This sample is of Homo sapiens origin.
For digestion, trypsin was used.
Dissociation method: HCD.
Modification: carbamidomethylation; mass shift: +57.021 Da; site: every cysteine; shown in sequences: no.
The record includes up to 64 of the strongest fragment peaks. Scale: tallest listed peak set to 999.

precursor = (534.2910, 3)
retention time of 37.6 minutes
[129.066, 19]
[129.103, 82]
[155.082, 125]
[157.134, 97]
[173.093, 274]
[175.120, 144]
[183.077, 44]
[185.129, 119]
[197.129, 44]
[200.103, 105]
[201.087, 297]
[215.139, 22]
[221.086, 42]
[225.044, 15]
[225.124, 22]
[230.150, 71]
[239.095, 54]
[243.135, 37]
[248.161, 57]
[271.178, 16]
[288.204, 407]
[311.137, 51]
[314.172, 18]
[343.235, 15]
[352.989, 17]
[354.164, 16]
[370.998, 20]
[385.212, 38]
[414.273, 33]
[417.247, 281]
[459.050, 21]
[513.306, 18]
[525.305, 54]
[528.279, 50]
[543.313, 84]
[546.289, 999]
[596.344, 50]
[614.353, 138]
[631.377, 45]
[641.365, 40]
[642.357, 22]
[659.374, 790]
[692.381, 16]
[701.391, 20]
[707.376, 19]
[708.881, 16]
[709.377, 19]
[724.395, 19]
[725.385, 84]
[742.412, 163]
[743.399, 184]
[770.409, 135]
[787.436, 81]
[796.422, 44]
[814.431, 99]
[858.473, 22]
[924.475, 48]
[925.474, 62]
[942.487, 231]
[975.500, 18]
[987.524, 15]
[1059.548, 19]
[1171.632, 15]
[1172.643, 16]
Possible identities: {"AETKLAEAQIEELR": "95%"}
Molecular formula: C68H117N19O25 | Bond coverage: 11 of 13 | Measured neutral mass: 1599.851 Da | Order taken from the database: A1-E2, T3-K4
What each peak is: 175.120 [y1], 288.204 [y2], 417.247 [y3], 546.289 [y4], 659.374 [y5], 787.436 [y6], 858.473 [y7], 987.524 [y8], 1171.632 [y10], 201.087 [b2], 543.313 [b5], 614.353 [b6], 743.399 [b7], 814.431 [b8], 942.487 [b9], 271.178 [y2-NH3], 528.279 [y4-H2O], 641.365 [y5-H2O], 770.409 [y6-NH3], 385.212 [y6-H2O++], 692.381 [y12-NH3++], 183.077 [b2-H2O], 525.305 [b5-H2O], 596.344 [b6-H2O], 725.385 [b7-H2O], 796.422 [b8-H2O], 924.475 [b9-H2O], 925.474 [b9-NH3], 173.093 [a2], 157.134 [int. LA-CO], 185.129 [int. LA], 200.103 [int. AQ], 215.139 [int. IE-CO], 225.124 [int. IE-H2O], 230.150 [int. TK], 243.135 [int. IE], 314.172 [int. LAE], 343.235 [int. TKL], 414.273 [int. TKLA], 1172.643 [y10 isotope]